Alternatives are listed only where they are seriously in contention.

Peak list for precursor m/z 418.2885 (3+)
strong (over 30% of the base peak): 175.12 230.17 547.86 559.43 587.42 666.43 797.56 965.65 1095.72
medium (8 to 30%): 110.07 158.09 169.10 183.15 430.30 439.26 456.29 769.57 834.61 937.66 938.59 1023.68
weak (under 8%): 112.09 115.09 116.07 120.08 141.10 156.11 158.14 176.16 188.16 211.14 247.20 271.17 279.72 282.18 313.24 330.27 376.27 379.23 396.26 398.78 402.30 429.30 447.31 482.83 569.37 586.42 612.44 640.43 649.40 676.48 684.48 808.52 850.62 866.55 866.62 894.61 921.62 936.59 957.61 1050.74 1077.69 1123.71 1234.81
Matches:
#1 (+229.16)-K(+229.16)PLPAIR (99%)
Modifications: a TMT 6/10/11-plex tag on the N-terminus and a TMT 6/10/11-plex tag on K1 | Calculated mass: 1251.8433 Da | Matched intensity: 64% | Bond coverage: 6 of 6
Matched peaks: 112.09 = R-NH3 immonium | 141.10 = int. PA-CO | 158.09 = y1-NH3 | 169.10 = int. PA | 175.12 = y1 | 183.15 = int. PL-CO | 211.14 = int. PL | 230.17 = intact tag | 271.17 = y2-NH3 | 282.18 = int. LPA | 379.23 = int. PLPA | 439.26 = y4-NH3 | 456.29 = y4 | 559.43 = a1 | 569.37 = y5 | 587.42 = b1 | 649.40 = y6-NH3 | 666.43 = y6 | 684.48 = b2 | 769.57 = a3 | 797.56 = b3 | 866.62 = a4 | 894.61 = b4 | 937.66 = a5 | 965.65 = b5

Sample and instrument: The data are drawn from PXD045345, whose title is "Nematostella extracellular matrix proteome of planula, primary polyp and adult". The sample derives from Nematostella vectensis. Recorded for this sample: material: decellularized mesoglea (extracellular matrix). Digestion enzyme: trypsin. Mass spectrometer used: Q Exactive.